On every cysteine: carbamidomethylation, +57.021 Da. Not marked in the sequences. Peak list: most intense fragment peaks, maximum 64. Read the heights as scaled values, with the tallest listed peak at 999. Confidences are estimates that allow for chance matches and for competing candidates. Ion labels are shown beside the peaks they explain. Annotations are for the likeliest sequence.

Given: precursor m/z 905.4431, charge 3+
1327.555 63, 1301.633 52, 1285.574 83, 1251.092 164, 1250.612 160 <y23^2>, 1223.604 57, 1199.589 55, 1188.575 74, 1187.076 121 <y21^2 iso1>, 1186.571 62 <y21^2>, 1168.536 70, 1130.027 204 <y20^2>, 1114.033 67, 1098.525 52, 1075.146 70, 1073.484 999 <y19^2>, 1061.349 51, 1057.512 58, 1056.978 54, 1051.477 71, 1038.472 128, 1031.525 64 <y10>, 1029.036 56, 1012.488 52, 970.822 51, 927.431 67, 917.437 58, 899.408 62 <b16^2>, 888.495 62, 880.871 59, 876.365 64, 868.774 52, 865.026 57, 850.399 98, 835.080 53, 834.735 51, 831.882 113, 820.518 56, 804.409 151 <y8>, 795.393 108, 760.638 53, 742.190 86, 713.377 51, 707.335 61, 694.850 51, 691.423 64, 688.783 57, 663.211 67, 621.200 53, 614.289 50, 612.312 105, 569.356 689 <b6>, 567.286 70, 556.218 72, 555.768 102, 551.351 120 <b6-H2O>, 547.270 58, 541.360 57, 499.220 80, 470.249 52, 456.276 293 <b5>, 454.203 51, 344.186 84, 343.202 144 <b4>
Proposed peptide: ITGALLPCLDESHFENLGVSSLGER (confidence 60%)
Observed mass: 2713.307 Da

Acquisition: Sample details: organism: Macaca fascicularis; material: sperm. The enzyme used for digestion was trypsin. Note that the instrument was timsTOF Pro.